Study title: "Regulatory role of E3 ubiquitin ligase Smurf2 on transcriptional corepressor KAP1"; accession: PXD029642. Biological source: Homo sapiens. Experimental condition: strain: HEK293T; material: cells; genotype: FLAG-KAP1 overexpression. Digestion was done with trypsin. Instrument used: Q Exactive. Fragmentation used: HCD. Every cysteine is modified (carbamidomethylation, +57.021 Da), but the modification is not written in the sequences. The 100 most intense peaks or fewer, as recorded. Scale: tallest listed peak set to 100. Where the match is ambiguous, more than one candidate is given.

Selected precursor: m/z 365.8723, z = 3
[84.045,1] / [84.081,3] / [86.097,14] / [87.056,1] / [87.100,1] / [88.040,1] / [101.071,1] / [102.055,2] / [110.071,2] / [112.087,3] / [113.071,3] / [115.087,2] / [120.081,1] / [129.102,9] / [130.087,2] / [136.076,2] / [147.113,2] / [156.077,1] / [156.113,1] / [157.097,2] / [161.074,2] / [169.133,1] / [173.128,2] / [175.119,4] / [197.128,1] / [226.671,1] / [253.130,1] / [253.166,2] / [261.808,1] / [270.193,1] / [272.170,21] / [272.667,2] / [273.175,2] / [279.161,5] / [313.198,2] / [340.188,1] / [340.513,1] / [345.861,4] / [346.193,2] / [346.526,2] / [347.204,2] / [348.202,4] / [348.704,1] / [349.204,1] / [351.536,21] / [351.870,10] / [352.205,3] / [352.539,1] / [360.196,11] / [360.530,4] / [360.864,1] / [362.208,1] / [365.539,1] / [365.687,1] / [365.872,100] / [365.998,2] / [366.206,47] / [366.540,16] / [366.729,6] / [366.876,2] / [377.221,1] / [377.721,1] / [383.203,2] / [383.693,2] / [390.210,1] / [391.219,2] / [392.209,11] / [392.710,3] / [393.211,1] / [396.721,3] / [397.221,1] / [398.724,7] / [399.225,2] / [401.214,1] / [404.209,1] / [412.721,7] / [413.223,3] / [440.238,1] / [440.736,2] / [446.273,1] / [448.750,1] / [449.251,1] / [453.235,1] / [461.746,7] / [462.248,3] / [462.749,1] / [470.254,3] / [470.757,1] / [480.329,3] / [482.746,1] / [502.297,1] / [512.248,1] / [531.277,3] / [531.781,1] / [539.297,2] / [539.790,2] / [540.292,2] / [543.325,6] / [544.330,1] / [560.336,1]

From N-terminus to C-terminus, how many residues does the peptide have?
Its length is 8 residues.

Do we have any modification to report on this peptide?
Yes, specifically carbamylation on the N-terminus.

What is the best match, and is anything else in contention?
{"(+43.01)-LRPEREPR": "fairly confident, 85%", "another sequence or form": "doubtful, 15%"}

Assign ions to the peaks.
175.12: y1 +R, 272.17: y2 +P, 401.21: y3 +E, 279.16: y4++ +R, 392.21: y6++ +PE, 261.81: y6+++, 157.10: b1 +(+43.01)-L, 313.20: b2 +R, 539.30: b4 +PE, 348.20: b5++ +R, 412.72: b6++ +E, 383.20: y3-H2O, 540.29: y4-NH3, 383.69: y6-NH3++, 461.75: y7-NH3++, 404.21: b6-NH3++, 129.10: a1, 360.20: prec-NH3+++, 365.87: prec+++, 512.25: int. PERE, 84.05: imm(E-H2O), 86.10: imm(L/I), 102.06: imm(E), 112.09: imm(R-NH3), 87.10: imm(L/I) 13C, 273.18: y2 13C, 348.70: b5++ 13C, 349.20: b5++ 13C2, 360.53: prec-NH3+++ 13C, 360.86: prec-NH3+++ 13C2, 366.21: prec+++ 13C, 366.54: prec+++ 13C2, 366.88: prec+++ 13C3, 392.71: y6++ 13C, 393.21: y6++ 13C2, 413.22: b6++ 13C, 462.25: y7-NH3++ 13C, 462.75: y7-NH3++ 13C2